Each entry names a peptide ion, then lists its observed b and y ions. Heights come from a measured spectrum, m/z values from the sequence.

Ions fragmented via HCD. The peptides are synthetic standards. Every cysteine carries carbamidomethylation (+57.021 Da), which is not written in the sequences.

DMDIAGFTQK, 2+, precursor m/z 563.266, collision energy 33
147.113;183 = y1
247.075;577 = b2
275.171;182 = y2
362.102;964 = b3
376.219;346 = y3
475.186;40 = b4
523.287;101 = y4
580.309;597 = y5
651.346;1000 = y6
764.430;301 = y7
879.457;691 = y8

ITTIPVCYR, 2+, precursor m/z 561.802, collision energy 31
175.119;176 = y1
215.139;149 = b2
316.187;35 = b3
338.182;22 = y2
347.671;140 = y5++
429.271;1 = b4
498.213;27 = y3
505.260;10 = y8++
597.281;38 = y4
694.334;1000 = y5
807.418;74 = y6
908.466;237 = y7
948.486;1 = b8
1009.514;48 = y8

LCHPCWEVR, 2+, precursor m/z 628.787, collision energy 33
175.119;389 = y1
274.122;40 = b2
274.187;141 = y2
411.181;149 = b3
423.700;132 = y6++
492.229;171 = y7++
572.245;93 = y8++
589.309;36 = y4
749.340;85 = y5
846.393;1000 = y6
983.452;184 = y7

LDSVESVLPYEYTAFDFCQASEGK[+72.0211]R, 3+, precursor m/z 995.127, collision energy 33
175.119;623 = y1
229.118;341 = b2
316.150;427 = b3
375.235;103 = y2
415.219;126 = b4
432.257;712 = y3
544.261;158 = b5
561.299;536 = y4
631.293;105 = b6
648.331;1000 = y5
719.368;755 = y6
730.362;227 = b7
843.446;132 = b8
847.427;553 = y7
1232.604;90 = b11

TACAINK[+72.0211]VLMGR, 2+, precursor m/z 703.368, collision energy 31
173.092;335 = b2
175.119;188 = y1
232.140;484 = y2
363.181;386 = y3
388.228;25 = y6++
445.250;22 = y7++
476.265;424 = y4
501.792;12 = y8++
575.333;384 = y5
587.802;20 = b10++
617.326;7 = y10++
631.287;4 = b6
775.449;280 = y6
889.492;1000 = y7
1002.576;624 = y8
1073.614;534 = y9

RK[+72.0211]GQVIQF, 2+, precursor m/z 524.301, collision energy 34
166.086;223 = y1
271.656;82 = b4++
294.145;95 = y2
321.190;55 = b5++
357.224;18 = b2
414.246;29 = b3
542.305;424 = b4
641.373;1000 = b5
754.457;657 = b6
882.516;193 = b7

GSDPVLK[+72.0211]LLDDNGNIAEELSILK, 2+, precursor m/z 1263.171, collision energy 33
147.113;357 = y1
260.088;125 = b3
260.197;261 = y2
357.140;242 = b4
373.281;154 = y3
456.209;500 = b5
460.313;522 = y4
569.293;572 = b6
573.397;354 = y5
702.440;445 = y6
769.409;1000 = b7
831.482;339 = y7
882.493;408 = b8
902.519;560 = y8
1186.668;304 = y11
1300.711;368 = y12
1415.738;387 = y13
1530.765;636 = y14
1643.849;789 = y15
1756.933;758 = y16
1957.049;180 = y17

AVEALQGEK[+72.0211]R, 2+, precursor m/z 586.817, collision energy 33
171.113;675 = b2
175.119;219 = y1
300.155;438 = b3
345.182;48 = y5++
371.193;341 = b4
375.235;240 = y2
401.725;52 = y6++
484.277;57 = b5
504.278;71 = y3
561.299;947 = y4
612.335;111 = b6
689.358;1000 = y5
798.399;7 = b8
802.442;713 = y6
873.479;721 = y7
1002.521;873 = y8

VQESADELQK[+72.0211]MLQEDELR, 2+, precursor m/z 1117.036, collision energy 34
175.119;526 = y1
228.134;793 = b2
288.203;562 = y2
357.177;292 = b3
417.246;708 = y3
444.209;77 = b4
515.246;95 = b5
532.273;366 = y4
630.273;63 = b6
661.315;465 = y5
759.316;69 = b7
789.374;630 = y6
872.400;57 = b8
902.458;905 = y7
1000.458;44 = b9
1033.498;1000 = y8
1233.614;842 = y9
1361.673;736 = y10
1474.757;544 = y11
1603.800;266 = y12
1718.827;307 = y13
1789.864;155 = y14
1876.896;112 = y15

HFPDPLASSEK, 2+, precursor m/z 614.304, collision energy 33
147.113;150 = y1
276.155;21 = y2
285.135;1000 = b2
297.637;7 = b5++
354.179;13 = b6++
363.187;47 = y3
366.200;7 = y7++
389.698;7 = b7++
433.214;4 = b8++
450.219;128 = y4
472.240;27 = y9++
497.214;56 = b4
521.257;125 = y5
545.774;26 = y10++
594.267;17 = b5
634.341;27 = y6
707.351;28 = b6
731.393;721 = y7
778.388;23 = b7
846.420;63 = y8
865.420;6 = b8
943.473;969 = y9
1081.495;13 = b10
1090.542;140 = y10

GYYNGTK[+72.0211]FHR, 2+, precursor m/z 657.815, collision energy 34
175.119;1000 = y1
221.092;409 = b2
312.178;306 = y2
380.709;75 = y5++
384.155;59 = b3
409.219;339 = y6++
459.246;429 = y3
659.362;203 = y4
760.410;281 = y5
817.432;998 = y6

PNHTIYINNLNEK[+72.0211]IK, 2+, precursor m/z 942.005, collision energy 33
147.113;262 = y1
212.103;158 = b2
260.197;192 = y2
349.162;516 = b3
450.210;508 = b4
460.313;423 = y3
534.267;59 = b9++
563.294;247 = b5
589.356;232 = y4
703.398;402 = y5
712.352;51 = b12++
726.357;316 = b6
816.483;141 = y6
836.457;173 = y13++
839.441;135 = b7
893.478;41 = y14++
930.525;294 = y7
953.484;63 = b8
1044.568;582 = y8
1067.527;92 = b9
1157.652;496 = y9
1180.611;102 = b10
1294.654;82 = b11
1320.716;1000 = y10
1423.696;191 = b12
1433.800;479 = y11
1534.848;466 = y12
1623.812;81 = b13
1671.906;72 = y13

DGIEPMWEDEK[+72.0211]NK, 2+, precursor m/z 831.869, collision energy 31
147.113;167 = y1
173.056;82 = b2
261.156;67 = y2
286.140;737 = b3
415.182;172 = b4
461.272;256 = y3
510.735;21 = y7++
512.235;22 = b5
590.314;245 = y4
624.782;376 = y9++
643.276;23 = b6
689.303;68 = y10++
705.341;234 = y5
829.355;55 = b7
834.384;375 = y6
958.398;3 = b8
1020.463;504 = y7
1073.424;15 = b9
1151.504;151 = y8
1248.557;1000 = y9
1377.599;93 = y10

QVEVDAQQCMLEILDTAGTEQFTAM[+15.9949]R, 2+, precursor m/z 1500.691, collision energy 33
175.119;731 = y1
228.134;470 = b2
357.177;1000 = b3
393.191;264 = y3
571.272;297 = b5
641.308;469 = y5
642.309;537 = b6
769.366;395 = y6
770.368;418 = b7
898.409;334 = y7
898.427;334 = b8
1056.478;694 = y9
1127.515;481 = y10
1228.563;674 = y11
1343.590;620 = y12
1456.674;651 = y13
1569.758;483 = y14
1698.800;426 = y15